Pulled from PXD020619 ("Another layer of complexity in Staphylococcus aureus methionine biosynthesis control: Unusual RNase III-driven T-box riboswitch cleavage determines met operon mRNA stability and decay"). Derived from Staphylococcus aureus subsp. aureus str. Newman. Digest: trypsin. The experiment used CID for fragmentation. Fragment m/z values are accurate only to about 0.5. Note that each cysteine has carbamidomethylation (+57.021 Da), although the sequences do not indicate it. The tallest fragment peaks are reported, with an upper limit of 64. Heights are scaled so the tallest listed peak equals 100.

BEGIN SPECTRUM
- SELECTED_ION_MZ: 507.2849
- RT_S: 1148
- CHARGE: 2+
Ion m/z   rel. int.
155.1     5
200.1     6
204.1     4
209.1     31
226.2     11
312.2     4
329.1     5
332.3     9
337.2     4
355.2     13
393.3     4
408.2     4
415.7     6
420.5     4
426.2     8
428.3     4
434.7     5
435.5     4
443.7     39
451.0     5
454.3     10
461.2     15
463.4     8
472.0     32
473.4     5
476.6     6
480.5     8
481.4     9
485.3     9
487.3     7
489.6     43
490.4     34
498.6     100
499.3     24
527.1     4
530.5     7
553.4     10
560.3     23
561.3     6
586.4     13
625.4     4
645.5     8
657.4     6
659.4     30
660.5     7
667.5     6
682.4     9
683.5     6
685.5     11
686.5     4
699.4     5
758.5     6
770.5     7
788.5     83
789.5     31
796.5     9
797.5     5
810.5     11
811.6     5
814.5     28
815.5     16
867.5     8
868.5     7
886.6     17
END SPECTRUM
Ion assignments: y3 +NAK 332.3; y4 +E 461.2; y5 +V 560.3; y6 +V 659.4; y7 +E 788.5; b2 +(+26.02)-AK 226.2; b3 +E 355.2; b4 +V 454.3; b5 +V 553.4; b6 +E 682.4; b7 +N 796.5; b8 +A 867.5; y7-H2O 770.5; b2-NH3 209.1; b3-H2O 337.2; parent-H2O^2 498.6; y5 13C 561.3; y6 13C 660.5; y7 13C 789.5; b7 13C 797.5
Ranking: {"(+26.02)-AKEVVENAK": "55%"}